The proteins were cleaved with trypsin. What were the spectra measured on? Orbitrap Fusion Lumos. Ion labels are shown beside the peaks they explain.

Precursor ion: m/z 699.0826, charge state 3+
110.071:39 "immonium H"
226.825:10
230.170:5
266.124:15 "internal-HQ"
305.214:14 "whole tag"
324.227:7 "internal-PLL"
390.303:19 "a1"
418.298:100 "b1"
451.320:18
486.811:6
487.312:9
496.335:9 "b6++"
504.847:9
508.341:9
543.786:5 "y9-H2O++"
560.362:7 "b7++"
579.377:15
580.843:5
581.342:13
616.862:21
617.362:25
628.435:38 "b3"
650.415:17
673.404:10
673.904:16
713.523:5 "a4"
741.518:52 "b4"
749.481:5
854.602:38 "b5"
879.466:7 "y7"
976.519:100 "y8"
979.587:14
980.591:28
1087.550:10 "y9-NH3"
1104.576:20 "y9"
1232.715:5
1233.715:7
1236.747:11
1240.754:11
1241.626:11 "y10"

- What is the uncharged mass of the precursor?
  M = (m/z − 1.00728) × 3 = 2094.226 Da.

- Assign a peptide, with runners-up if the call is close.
  (tmtpro)-IPLLIHQPSYNLLNR - almost certain

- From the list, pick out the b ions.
  b1, b3, b4, b5, b6 and b7.

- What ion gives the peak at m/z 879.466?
  The peak at m/z 879.466 is assigned to y7, which represents the last 7 residues (SYNLLNR), charge 1+.

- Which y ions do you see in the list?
  y7, y8, y9 and y10.

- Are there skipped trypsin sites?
  Missed sites: 0.